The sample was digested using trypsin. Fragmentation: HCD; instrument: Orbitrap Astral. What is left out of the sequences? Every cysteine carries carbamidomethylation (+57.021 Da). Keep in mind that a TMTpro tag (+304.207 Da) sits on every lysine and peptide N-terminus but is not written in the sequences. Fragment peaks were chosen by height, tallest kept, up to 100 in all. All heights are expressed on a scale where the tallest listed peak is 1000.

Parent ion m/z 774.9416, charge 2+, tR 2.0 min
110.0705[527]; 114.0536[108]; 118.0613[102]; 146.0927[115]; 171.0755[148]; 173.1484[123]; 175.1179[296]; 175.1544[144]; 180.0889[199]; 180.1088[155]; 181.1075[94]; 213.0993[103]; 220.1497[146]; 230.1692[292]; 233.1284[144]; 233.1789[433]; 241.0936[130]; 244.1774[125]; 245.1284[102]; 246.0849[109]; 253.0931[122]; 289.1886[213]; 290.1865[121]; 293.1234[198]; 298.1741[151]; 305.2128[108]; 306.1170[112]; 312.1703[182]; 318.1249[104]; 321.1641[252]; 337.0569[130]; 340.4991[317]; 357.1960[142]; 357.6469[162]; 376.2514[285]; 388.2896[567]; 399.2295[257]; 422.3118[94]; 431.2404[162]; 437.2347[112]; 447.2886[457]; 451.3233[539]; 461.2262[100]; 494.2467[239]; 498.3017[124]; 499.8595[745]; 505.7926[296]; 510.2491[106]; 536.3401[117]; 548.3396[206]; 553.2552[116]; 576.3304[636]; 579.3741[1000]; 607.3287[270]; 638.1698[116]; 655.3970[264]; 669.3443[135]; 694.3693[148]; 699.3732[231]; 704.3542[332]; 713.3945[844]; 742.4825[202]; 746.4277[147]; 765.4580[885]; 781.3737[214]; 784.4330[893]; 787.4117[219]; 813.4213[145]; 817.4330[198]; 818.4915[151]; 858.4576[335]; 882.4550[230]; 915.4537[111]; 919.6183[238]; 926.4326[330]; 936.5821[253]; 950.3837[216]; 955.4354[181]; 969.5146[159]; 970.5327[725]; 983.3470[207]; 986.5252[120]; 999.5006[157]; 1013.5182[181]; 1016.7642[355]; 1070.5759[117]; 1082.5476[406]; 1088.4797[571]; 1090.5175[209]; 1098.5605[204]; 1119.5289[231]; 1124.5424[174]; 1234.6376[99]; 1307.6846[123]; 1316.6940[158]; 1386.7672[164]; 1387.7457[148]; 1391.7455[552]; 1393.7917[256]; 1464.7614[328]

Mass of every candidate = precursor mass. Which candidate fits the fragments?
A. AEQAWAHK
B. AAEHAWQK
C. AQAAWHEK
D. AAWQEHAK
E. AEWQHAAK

B (AAEHAWQK). Matched b and y ion counts: 3 for A, 10 for B, 4 for C, 4 for D and 3 for E.

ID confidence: 99%
Interpreted peaks:
451.3233 → y1
579.3741 → y2
765.4580 → y3
376.2514 → b1
447.2886 → b2
576.3304 → b3
713.3945 → b4
357.1960 → b4^2
784.4330 → b5
1098.5605 → b7
548.3396 → a3
1070.5759 → a7
110.0705 → imm H
305.2128 → whole tag